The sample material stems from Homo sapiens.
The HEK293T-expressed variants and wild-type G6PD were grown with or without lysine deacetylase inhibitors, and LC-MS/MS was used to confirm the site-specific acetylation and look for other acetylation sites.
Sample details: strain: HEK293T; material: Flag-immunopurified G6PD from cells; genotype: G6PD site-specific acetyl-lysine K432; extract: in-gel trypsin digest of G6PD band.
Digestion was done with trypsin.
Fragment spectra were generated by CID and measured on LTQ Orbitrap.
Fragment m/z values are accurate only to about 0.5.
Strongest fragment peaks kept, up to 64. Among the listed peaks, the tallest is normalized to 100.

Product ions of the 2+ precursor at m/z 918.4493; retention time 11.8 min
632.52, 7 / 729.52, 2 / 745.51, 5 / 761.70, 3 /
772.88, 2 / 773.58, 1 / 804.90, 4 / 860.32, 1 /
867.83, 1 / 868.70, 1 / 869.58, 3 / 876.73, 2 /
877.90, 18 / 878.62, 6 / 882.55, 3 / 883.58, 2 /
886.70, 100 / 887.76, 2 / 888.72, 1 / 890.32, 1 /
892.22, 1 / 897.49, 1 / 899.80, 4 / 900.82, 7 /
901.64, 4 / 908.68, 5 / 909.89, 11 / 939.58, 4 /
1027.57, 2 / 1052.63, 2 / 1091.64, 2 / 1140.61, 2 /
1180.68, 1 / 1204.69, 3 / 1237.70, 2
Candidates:
1. LNSHM(ox)NALH(cam)LGSQANR, probability 0.35
Peaks accounted for:
632.52	y(6)+
745.51	y(7)+
761.70	y(13)++
804.90	y(14)++
869.58	a(8)+
897.49	b(8)+
939.58	y(8)+
1052.63	y(9)+
1091.64	b(9)+
1204.69	b(10)+
1237.70	y(11)+